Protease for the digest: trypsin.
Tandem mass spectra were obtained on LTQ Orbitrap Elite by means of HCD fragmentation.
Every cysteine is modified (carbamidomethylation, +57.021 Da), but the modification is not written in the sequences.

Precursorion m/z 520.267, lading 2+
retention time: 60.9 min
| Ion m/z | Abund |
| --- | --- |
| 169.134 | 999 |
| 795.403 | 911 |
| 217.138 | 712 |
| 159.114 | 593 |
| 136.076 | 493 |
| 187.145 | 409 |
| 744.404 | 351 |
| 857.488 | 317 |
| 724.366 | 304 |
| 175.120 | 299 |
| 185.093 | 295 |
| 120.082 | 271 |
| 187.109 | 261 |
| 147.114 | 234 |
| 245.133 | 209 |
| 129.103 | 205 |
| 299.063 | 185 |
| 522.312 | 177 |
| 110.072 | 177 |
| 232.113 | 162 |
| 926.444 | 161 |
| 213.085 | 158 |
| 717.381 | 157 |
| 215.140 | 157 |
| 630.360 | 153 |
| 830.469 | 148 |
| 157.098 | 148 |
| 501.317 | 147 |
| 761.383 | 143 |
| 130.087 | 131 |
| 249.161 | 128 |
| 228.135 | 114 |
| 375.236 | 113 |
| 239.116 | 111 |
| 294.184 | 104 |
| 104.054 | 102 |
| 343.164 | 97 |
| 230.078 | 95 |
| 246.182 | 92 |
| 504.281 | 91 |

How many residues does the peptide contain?
The peptide has 9 residues.

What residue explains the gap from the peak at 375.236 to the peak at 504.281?
That is a gap of 129.045, so it matches glutamate (E) (residue mass 129.043).

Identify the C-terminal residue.
Arginine (R)

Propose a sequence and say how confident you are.
LMAGYELSR (almost certain, 99%)

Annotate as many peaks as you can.
104.054,imm(M)
136.076,imm(Y)
175.120,y1
217.138,a2
245.133,b2
375.236,y3
504.281,y4
724.366,y6
795.403,y7
926.444,y8

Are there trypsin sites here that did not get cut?
No, none.